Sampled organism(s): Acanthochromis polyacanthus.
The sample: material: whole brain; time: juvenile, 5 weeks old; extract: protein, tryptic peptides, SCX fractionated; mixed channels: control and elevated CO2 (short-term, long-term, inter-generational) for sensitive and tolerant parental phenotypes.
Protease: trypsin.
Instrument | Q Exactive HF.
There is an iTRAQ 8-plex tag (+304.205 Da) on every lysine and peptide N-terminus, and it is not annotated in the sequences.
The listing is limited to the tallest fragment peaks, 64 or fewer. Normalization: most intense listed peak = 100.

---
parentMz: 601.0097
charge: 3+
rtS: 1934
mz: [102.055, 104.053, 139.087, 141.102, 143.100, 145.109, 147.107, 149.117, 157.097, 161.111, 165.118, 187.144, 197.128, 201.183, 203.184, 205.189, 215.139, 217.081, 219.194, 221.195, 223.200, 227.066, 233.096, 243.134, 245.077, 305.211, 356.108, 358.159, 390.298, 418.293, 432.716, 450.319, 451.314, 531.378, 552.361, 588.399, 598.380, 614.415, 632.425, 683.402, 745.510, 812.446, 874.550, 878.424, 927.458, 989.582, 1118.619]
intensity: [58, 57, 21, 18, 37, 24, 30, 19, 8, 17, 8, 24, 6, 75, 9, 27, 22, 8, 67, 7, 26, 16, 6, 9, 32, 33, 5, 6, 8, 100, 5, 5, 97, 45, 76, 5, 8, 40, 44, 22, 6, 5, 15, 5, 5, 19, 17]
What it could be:
* LITLEDEMTK	0.99
PTMs: only the fixed ones
Theoretical neutral mass: 1800.0164 Da
Bonds covered: 9 of 9
Protein: Protein disulfide-isomerase (A0A3Q1E912)
Position in protein: 316-325
Residues whose order the peaks leave open: none
Fragment matches: 102.06: Imm-E; 104.05: Imm-M; 187.14: int. IT-CO; 197.13: int. IT-H2O; 215.14: int. IT; 217.08: int. ED-CO; 227.07: int. ED-H2O; 233.10: int. MT; 243.13: int. LE; 245.08: int. ED; 305.21: intact tag; 358.16: int. LED; 390.30: a1; 418.29: b1; 451.31: y1; 531.38: b2; 552.36: y2; 614.42: b3-H2O; 632.43: b3; 683.40: y3; 745.51: b4; 812.45: y4; 874.55: b5; 927.46: y5; 989.58: b6; 1118.62: b7